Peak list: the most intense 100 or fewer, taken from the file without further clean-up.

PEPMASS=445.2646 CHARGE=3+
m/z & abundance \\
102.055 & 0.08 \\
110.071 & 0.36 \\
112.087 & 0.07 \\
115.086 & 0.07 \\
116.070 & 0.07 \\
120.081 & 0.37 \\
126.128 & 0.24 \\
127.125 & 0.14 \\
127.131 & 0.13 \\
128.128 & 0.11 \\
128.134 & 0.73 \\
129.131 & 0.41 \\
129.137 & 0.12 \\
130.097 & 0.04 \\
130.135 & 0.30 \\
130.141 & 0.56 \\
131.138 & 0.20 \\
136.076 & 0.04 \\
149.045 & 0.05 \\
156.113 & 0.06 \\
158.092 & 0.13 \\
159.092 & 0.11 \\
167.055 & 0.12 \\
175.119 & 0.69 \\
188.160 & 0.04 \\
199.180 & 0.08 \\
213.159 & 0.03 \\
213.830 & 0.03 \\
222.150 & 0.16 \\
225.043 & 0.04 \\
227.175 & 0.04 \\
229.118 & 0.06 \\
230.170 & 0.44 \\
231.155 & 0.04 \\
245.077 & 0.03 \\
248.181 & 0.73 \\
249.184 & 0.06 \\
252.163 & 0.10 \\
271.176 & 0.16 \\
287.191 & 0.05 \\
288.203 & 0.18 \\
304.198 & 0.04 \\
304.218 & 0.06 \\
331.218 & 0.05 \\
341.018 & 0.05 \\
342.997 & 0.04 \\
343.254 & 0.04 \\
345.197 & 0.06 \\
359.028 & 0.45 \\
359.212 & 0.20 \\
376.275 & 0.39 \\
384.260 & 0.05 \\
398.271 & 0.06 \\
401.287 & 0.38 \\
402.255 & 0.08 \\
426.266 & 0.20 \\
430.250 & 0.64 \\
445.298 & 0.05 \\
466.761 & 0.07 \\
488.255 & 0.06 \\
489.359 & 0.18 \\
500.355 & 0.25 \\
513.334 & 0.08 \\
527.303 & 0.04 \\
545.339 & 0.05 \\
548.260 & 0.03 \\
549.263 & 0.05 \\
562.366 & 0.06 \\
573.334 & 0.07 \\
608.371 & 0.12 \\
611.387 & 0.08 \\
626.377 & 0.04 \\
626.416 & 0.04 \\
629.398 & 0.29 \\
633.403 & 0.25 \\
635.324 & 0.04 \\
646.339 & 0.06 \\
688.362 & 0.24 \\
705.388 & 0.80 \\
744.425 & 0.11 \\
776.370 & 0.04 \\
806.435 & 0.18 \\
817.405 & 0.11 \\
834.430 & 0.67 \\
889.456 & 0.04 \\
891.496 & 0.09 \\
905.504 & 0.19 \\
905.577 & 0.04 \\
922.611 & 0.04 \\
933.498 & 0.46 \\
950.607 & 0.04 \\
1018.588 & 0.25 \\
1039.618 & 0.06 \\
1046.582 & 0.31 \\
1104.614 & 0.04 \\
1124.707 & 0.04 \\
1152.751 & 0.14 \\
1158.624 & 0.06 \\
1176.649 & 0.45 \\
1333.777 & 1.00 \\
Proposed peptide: [TMT6plex]-GRFDEVLIR - 99%
PTMs: a TMT 6/10/11-plex tag on the N-terminus | Explained intensity: 63% | Bond coverage: 8 of 8 | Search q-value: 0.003 | Organism: Homo sapiens | Observed mass: 1332.772 Da | Peptide ends: one end was not made by the enzyme
What each peak is:
ion	m/z
immonium E	102.055
immonium R-NH3	112.087
immonium F	120.081
reporter	126.128
reporter	127.125
reporter	127.131
reporter	128.128
reporter	128.134
reporter	129.131
reporter	129.137
reporter	130.135
reporter	130.141
reporter	131.138
y1-NH3	158.092
y1	175.119
b2++	222.150
intact tag	230.170
y2-NH3	271.176
b1	287.191
y2	288.203
y3-NH3	384.260
y3	401.287
b2-NH3	426.266
y4	500.355
a3	562.366
b3-NH3	573.334
y5-H2O	611.387
y5	629.398
b4-NH3	688.362
b4	705.388
y6	744.425
a5	806.435
b5-NH3	817.405
b5	834.430
y7	891.496
a6	905.504
b6	933.498
a7	1018.588
b7	1046.582
precursor	1333.777

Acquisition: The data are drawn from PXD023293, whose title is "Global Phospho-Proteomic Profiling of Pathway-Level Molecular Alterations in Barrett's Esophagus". The analysed material came from Homo sapiens. Experimental condition: material: esophageal biopsy; multiplexed: Barrett's esophagus, paired adjacent normal and non-Barrett's control biopsies. Digestion enzyme: trypsin. Instrument | Q Exactive HF-X. Fragment peaks have been charge-reduced to 1+ wherever their charge could be determined.